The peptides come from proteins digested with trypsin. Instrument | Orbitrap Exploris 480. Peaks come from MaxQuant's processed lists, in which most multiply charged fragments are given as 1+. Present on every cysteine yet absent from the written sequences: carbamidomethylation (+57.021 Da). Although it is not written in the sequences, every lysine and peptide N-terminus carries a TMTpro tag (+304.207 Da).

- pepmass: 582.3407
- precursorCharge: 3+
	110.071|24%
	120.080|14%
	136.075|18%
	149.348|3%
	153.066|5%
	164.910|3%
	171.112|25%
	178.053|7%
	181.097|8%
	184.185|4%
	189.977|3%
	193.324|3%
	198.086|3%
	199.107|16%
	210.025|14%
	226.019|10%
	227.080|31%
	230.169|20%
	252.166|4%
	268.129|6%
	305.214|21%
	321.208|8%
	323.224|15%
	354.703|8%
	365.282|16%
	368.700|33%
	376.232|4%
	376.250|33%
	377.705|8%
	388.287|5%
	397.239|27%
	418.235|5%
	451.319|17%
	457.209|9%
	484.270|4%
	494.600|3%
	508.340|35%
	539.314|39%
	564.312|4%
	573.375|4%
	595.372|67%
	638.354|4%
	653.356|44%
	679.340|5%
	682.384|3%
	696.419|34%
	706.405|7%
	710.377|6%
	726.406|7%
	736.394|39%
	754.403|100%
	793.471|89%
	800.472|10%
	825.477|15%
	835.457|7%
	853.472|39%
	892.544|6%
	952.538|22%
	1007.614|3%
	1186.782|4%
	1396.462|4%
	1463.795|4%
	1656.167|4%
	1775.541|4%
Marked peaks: 451.319 y1 +K, 508.340 y2 +G, 595.372 y3 +S, 696.419 y4 +T, 793.471 y5 +P, 397.239 y5++, 892.544 y6 +V, 376.250 b1 +A, 539.314 b2 +Y, 653.356 b3 +N, 754.403 b4 +T, 853.472 b5 +V, 952.538 b6 +V, 736.394 b4-H2O, 835.457 b5-H2O, 726.406 a4, 825.477 a5, 171.112 int(PT-CO), 181.097 int(PT-H2O), 199.107 int(PT), 136.075 immonium Y, 305.214 cleaved tag
Putative peptide: AYNTVVPTSGK, high
Modified residues: only the fixed ones
Molecular formula: C66[13C]14H131N15[15N]4O23
Monoisotopic mass: 1744.0016 Da
Intensity explained: 68%
Bond coverage: 10 of 10
Observed mass: 1744.000 Da